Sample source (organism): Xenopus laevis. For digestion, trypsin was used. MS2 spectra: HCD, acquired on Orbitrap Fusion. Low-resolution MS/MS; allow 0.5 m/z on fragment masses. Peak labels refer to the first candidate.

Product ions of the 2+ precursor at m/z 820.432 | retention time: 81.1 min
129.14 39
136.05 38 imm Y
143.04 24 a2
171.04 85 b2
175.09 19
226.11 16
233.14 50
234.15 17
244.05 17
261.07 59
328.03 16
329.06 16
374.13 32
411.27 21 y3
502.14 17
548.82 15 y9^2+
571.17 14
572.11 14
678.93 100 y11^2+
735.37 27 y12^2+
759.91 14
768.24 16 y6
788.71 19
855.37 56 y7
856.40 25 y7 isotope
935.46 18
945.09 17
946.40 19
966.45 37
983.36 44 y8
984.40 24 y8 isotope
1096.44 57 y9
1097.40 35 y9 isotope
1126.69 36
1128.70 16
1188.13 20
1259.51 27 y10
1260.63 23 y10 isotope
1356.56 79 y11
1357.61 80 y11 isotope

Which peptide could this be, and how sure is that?
VALPYLQSIEDTYK 0.99

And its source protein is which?
NADH dehydrogenase [ubiquinone] 1 alpha subcomplex subunit 10, mitochondrial (ndufa10.S, Q6NTQ9), residues 225 to 238.

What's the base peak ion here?
The annotation at m/z 678.93 is y11^2+, which stands for the last 11 residues (PYLQSIEDTYK), charge 2+.

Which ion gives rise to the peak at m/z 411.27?
The annotation at m/z 411.27 is y3, which stands for the last 3 residues (TYK), charge 1+.